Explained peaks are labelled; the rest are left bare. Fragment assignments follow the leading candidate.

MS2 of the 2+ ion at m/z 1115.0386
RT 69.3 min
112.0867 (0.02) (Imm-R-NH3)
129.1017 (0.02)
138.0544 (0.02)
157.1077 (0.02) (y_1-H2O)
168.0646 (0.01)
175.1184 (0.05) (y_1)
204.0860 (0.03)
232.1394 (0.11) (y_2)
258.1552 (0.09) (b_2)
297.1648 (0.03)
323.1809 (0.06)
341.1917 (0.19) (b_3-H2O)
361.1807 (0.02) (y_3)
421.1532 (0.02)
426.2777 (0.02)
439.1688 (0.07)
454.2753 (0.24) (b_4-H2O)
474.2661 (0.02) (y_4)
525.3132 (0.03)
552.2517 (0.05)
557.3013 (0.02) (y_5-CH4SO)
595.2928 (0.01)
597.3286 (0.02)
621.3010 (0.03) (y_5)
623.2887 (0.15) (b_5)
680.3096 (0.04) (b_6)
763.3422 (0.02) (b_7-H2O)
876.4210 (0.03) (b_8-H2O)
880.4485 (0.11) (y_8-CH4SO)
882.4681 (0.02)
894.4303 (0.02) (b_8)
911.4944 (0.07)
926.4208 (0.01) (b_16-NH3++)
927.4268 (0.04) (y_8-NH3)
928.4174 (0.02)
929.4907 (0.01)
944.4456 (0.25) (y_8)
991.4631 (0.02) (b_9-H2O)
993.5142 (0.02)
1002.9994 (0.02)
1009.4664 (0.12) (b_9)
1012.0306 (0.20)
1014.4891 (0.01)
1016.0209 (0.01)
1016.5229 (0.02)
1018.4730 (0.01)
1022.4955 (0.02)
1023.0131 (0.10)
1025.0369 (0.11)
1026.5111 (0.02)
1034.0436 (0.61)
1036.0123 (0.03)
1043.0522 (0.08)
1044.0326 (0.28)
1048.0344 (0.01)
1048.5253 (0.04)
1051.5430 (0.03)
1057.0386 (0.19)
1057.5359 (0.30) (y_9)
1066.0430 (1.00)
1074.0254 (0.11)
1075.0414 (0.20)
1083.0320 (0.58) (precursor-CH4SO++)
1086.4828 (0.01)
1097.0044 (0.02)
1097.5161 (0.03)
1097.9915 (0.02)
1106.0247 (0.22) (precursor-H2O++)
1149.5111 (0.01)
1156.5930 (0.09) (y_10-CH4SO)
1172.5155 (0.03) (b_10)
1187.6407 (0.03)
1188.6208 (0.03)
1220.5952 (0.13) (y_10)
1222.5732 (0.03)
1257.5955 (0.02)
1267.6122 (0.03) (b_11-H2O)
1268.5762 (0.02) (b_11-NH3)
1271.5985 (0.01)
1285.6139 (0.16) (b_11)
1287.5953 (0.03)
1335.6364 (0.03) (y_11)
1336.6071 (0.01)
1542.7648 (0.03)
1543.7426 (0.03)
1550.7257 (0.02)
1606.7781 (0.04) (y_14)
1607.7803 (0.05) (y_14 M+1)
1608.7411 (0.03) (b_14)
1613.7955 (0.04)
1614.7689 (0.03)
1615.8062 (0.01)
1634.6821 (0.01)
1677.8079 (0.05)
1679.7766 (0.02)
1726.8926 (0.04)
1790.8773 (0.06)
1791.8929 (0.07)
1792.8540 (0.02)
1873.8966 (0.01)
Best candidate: RTTLC(triox)GTLDYLPPEM(ox)IEGR
Estimated confidence: probable, 90%
Not ruled out: none found
Elemental formula: C93H153N25O34S2
Monoisotopic mass: 2228.0453 Da
Mass error: +7.8 ppm
Share of listed intensity explained: 43%
Backbone bonds with an ion: 12 of 18
Protein: Aurora kinase A (AURKA, O14965)
Position in protein: 286-304
Species: Homo sapiens

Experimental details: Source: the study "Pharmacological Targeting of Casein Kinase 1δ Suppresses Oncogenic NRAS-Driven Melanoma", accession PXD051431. Sample origin: Homo sapiens. Recorded for this sample: material: cells; treatment: bait: FLAG-S-USP46; extract: tandem affinity purification (anti-FLAG then S-protein). Enzyme: trypsin. Instrument: Q Exactive, HCD.